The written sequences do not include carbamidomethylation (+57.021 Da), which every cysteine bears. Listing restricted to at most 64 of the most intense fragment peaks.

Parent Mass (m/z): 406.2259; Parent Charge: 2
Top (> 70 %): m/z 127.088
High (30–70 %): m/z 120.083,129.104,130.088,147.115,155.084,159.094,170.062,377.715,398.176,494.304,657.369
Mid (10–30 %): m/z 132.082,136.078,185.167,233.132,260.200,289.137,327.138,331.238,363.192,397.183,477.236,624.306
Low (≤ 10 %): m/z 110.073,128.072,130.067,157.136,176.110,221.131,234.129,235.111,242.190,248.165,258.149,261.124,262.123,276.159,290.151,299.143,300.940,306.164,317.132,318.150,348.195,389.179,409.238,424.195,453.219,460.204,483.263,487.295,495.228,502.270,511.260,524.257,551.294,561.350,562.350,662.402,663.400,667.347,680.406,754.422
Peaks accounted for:
a2: 127.09
y5: 657.37
b2: 155.08
y1: 147.12
internal YYA: 398.18
y6^2+: 377.72
y1-18: 129.10
y4: 494.30
y1-17: 130.09
y3: 331.24
y2: 260.20
Y immonium: 136.08
internal YY: 327.14
internal YY-28: 299.14
b3: 318.15
internal YA: 235.11
internal PYYA: 495.23
internal PYY: 424.20
a3: 290.15
internal YAI: 348.20
y2-18: 242.19
internal YYAI: 511.26
y6: 754.42
Best match: GPYYAIK
Estimated confidence: 0.99
Elemental formula: C40H58N8O10
Mass error: +11.9 ppm
Matched intensity: 63%
Bond coverage: 6 of 6
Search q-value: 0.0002
Order not fixed by the main ion series: none

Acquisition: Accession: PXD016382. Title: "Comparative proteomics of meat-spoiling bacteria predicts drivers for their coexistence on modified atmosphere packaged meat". Sample details: material: bacterial cells; medium: meat simulation medium; time: exponential growth phase. Digest: trypsin. Instrument: Q Exactive HF-X, HCD.